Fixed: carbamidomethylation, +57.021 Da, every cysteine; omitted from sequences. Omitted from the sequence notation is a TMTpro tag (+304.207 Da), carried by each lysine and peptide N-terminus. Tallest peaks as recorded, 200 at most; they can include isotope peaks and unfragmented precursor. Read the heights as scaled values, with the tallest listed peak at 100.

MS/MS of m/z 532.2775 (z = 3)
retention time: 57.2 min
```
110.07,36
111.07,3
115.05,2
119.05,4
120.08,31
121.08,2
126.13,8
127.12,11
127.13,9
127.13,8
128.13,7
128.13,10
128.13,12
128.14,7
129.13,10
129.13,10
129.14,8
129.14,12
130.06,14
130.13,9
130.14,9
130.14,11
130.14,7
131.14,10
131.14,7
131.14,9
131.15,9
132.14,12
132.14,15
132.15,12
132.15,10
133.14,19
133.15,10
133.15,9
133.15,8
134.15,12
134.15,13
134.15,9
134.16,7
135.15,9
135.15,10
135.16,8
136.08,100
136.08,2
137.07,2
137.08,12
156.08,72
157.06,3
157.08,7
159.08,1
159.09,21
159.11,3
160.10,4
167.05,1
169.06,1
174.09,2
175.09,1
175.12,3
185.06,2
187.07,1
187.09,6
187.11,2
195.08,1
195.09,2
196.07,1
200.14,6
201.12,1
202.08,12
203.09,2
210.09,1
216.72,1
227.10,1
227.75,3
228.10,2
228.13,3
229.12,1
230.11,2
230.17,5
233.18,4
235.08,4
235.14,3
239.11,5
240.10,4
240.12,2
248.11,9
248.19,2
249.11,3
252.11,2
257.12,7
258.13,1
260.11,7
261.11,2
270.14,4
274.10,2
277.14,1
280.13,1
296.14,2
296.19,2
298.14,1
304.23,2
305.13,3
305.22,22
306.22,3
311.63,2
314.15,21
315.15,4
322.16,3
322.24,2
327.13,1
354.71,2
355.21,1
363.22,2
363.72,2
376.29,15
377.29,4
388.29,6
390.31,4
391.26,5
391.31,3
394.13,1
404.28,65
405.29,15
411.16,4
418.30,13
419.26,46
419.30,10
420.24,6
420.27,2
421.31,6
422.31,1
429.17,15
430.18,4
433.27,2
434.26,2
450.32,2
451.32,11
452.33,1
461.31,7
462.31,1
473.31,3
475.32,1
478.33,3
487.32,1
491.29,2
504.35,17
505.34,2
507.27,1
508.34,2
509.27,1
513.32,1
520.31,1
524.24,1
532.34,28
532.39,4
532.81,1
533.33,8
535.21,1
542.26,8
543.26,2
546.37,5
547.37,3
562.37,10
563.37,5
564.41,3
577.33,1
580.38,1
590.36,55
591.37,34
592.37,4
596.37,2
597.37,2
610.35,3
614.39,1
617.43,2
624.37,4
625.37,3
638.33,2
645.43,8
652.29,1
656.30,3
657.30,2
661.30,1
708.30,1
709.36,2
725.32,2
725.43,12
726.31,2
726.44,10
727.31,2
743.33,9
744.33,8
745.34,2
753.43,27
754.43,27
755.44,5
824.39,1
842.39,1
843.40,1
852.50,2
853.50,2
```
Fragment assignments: y1 +H (156.08), y2 +T (257.12), y3 +G (314.15), y4 +D (429.17), y5 +I (542.26), y6 +N (656.30), y7 +S (743.33), y8 +V (842.39), b1 +V (404.28), b2 +W (590.36), b3 +Y (753.43), b4 +V (852.50), y2-H2O (239.11), y3-H2O (296.14), y4-H2O (411.16), y5-H2O (524.24), y7-H2O (725.32), y7-NH3 (726.31), y8-H2O (824.39), a1 (376.29), a2 (562.37), a3 (725.43), int(GT) (159.08), int(VS-CO) (159.11), int(SN-CO) (174.09), int(VS) (187.11), int(NI-CO) (200.14), int(ID-CO) (201.12), int(SN) (202.08), int(NI) (228.13), int(ID) (229.12), int(DGT) (274.10), imm. H (110.07), imm. Y (136.08), imm. W (159.09), cleaved tag (305.22), reporter ion (126.13), reporter ion (127.12), reporter ion (127.13), reporter ion (127.13), reporter ion (128.13), reporter ion (128.13), reporter ion (128.13), reporter ion (128.14), reporter ion (129.13), reporter ion (129.13), reporter ion (129.14), reporter ion (129.14), reporter ion (130.13), reporter ion (130.14), reporter ion (130.14), reporter ion (130.14), reporter ion (131.14), reporter ion (131.14), reporter ion (131.14), reporter ion (131.15), reporter ion (132.14), reporter ion (132.14), reporter ion (132.15), reporter ion (132.15), reporter ion (133.14), reporter ion (133.15), reporter ion (133.15), reporter ion (133.15), reporter ion (134.15), reporter ion (134.15), reporter ion (134.15), reporter ion (134.16), reporter ion (135.15), reporter ion (135.15), reporter ion (135.16), imm. H iso1 (111.07), imm. Y iso1 (137.08), y1 iso1 (157.08), imm. W iso1 (160.10), int(SN) iso1 (203.09), y2-H2O iso1 (240.12), y2 iso1 (258.13), cleaved tag iso1 (306.22), y3 iso1 (315.15), a1 iso1 (377.29), b1 iso1 (405.29), y4 iso1 (430.18), y5 iso1 (543.26), a2 iso1 (563.37), b2 iso1 (591.37), b2 iso2 (592.37), y6 iso1 (657.30), a3 iso1 (726.44), y7 iso1 (744.33), y7 iso2 (745.34)
Candidate: VWYVSNIDGTH (prob. 99%)
Modifications: only the fixed ones; Molecular formula: C67[13C]7H108N16[15N]2O21; Calculated monoisotopic mass: 1593.8112 Da; Precursor error: -0.3 ppm; Matched intensity: 69%; Backbone bonds with an ion: 10 of 10; Protein match: Glucose-6-phosphate isomerase (GPI, P06744); Position in protein: 181-191; Organism: Homo sapiens; Observed mass: 1593.811 Da; Residues whose order the peaks leave open: none

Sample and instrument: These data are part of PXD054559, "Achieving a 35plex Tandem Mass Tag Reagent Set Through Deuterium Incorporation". The sample derives from Homo sapiens. Sample details: material: cells. Cleavage enzyme: trypsin. Fragmented using HCD.